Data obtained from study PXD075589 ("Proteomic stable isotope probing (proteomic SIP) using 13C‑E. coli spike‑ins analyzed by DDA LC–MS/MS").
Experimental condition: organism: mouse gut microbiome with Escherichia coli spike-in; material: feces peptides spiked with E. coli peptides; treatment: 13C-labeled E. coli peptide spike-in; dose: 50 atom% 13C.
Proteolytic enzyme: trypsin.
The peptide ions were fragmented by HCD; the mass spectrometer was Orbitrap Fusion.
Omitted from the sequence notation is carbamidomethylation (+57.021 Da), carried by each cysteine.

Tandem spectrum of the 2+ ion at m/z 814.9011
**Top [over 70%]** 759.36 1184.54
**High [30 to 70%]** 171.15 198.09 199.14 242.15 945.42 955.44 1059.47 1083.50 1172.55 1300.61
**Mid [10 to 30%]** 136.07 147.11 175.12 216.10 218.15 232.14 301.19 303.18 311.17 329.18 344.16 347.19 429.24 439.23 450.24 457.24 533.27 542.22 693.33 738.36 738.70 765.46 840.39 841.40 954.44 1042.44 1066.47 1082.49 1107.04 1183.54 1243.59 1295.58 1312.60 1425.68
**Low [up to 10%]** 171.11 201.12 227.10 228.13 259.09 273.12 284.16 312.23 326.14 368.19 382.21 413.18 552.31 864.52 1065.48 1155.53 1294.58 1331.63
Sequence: GSALGALNGEPEWEAK
Estimated confidence: very strong, 99%
Elemental formula: C71H109N19O25; Bond coverage: 11 of 15; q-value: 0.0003; Neutral mass: 1627.788 Da
Peak labels: 147.11 [y(1)] | 171.11 [int. LG] | 198.09 [b(3)-18] | 201.12 [y(2)-17] | 216.10 [b(3)] | 218.15 [y(2)] | 227.10 [int. EP] | 228.13 [int. LN] | 242.15 [int. ALG] | 301.19 [a(4)] | 311.17 [b(4)-18] | 329.18 [b(4)] | 347.19 [y(3)] | 368.19 [b(5)-18] | 413.18 [int. PEW] | 429.24 [a(6)] | 439.23 [b(6)-18] | 457.24 [b(6)] | 533.27 [y(4)] | 542.22 [int. EPEW] | 552.31 [b(7)-18] | 759.36 [y(6)] | 945.42 [y(8)] | 1042.44 [y(9)-17] | 1059.47 [y(9)] | 1155.53 [y(10)-17] | 1172.55 [y(10)] | 1243.59 [y(11)] | 1300.61 [y(12)]